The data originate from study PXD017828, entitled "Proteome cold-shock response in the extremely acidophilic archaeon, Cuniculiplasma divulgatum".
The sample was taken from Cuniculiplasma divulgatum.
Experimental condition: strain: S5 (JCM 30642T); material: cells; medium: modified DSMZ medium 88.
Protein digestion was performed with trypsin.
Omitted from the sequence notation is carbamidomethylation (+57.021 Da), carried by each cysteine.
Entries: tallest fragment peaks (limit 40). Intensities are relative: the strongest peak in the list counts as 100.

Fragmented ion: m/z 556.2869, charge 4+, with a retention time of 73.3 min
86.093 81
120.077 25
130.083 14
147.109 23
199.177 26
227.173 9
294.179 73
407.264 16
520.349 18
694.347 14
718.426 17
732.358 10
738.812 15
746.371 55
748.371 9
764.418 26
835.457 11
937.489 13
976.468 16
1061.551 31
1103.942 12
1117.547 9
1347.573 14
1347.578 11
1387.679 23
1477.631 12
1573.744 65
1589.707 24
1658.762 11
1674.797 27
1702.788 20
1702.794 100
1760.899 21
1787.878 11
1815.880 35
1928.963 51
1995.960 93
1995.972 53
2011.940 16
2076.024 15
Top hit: IILELANGPTTPEADEILFK and a calcium ion in place of two protons (+37.947 Da), position not fixed by the fragments
Probability: 0.40
Alternatives: none in contention
Observed mass: 2221.118 Da
Identified fragments: 199.18 -> a2; 227.17 -> b2; 294.18 -> y2; 407.26 -> y3; 520.35 -> y4; 764.42 -> y6; 835.46 -> y7; 1061.55 -> y9; 1387.68 -> b13; 1573.74 -> b15; 1674.80 -> a16; 1702.79 -> b16; 1787.88 -> a17; 1815.88 -> b17; 1928.96 -> b18; 1995.96 -> y18; 2076.02 -> b19